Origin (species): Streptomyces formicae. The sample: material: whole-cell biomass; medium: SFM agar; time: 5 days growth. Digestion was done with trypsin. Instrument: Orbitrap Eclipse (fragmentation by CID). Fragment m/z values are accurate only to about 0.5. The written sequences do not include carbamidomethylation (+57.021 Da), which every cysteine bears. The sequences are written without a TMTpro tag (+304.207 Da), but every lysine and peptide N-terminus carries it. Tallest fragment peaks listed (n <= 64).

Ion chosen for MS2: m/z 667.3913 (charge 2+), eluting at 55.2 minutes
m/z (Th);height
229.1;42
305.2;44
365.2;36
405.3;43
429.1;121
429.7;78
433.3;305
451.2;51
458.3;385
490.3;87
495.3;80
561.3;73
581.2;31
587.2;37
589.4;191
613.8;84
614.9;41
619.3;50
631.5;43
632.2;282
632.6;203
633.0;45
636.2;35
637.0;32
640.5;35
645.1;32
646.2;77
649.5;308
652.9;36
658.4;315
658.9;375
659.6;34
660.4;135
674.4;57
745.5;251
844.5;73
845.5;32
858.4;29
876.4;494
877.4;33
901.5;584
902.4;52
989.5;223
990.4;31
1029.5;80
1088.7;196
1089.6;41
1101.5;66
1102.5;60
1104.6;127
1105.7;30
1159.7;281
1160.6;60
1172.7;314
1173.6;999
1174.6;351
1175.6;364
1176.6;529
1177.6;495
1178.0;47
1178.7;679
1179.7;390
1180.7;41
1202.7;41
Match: QGVASEIVAR - 99%
Modifications: only the fixed ones; Monoisotopic mass: 1332.7686 Da; Error: -0.4 ppm; Bonds covered: 8 of 9; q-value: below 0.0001; Protein match: Phenazine biosynthesis protein PhzF like (KY5_0212, A0A291Q0I2); Residues: 194-203; Residues the ladder does not order: S5-E6
Assignments:
y2-17 229.1
a1 405.3
b1 433.3
y9(2+) 451.2
y4 458.3
b2 490.3
a3 561.3
b3 589.4
precursor-18(2+) 658.9
b4 660.4
y6 674.4
y7 745.5
y8 844.5
y8 M+1 845.5
b6-18 858.4
b6 876.4
b6 M+1 877.4
y9 901.5
y9 M+1 902.4
b7 989.5
b7 M+1 990.4
b8 1088.7
b8 M+1 1089.6
b9 1159.7
b9 M+1 1160.6